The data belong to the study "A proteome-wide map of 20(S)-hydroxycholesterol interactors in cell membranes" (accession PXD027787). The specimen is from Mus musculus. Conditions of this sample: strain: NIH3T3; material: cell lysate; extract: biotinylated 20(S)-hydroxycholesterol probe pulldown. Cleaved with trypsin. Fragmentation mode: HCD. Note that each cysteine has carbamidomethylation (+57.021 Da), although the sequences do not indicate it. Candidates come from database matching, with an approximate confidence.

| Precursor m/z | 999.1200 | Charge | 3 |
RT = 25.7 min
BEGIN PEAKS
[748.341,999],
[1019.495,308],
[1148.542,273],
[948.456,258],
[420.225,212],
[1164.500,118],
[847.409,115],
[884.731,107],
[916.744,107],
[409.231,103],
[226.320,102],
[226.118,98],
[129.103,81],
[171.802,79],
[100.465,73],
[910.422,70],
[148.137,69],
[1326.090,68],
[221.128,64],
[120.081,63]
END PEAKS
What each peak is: 120.081 is imm F | 221.128 is a2+ | 226.118 is int PQ | 420.225 is int PPPQ | 748.341 is y7+ | 847.409 is y8+ | 948.456 is y9+ | 1019.495 is y10+ | 1148.542 is y11+ | 1164.500 is y20++
Likeliest peptide: FTPPPQPQQCM[Oxidation]EFDKEATVPCSATGR
Estimated probability: 0.60
Alternative assignments: something unlisted, 0.40